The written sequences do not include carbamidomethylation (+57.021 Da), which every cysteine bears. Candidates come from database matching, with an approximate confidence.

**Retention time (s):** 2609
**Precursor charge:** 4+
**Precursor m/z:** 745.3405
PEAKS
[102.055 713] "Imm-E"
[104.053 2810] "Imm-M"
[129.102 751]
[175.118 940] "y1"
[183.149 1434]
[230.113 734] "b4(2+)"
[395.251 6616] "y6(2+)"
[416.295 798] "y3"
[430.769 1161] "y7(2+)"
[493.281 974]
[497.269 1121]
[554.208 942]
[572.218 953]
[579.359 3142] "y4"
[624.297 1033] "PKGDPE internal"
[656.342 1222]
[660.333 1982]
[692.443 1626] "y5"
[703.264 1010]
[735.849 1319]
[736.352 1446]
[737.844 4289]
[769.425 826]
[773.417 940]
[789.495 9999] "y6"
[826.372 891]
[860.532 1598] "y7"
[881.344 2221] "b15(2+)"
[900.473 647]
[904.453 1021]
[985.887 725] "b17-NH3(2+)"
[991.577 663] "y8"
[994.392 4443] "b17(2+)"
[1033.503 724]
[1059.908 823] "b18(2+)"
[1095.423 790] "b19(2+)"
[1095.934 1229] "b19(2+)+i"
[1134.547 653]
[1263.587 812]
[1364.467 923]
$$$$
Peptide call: DTNKDEEECNEPKGDPEMAPIYLKR [strong]
Calculated mass: 2977.3434 Da
Source protein: E3 ubiquitin-protein ligase HECTD1 (HECTD1, Q9ULT8)
Organism: Homo sapiens
Neutral mass: 2977.333 Da
Order not shown by the fragments: D1-K4, D5-D15, P16-E17, L23-K24

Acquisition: In terms of species, the sample is from Homo sapiens. The sample: extract: whole proteome; method: triplex SILAC (light/medium/heavy), basic reversed-phase fractionation, Q Exactive; silac mix: light lenalidomide 1 uM, medium lenalidomide 10 uM, heavy DMSO; fraction: 15. Enzyme: trypsin. The fragments were produced by HCD.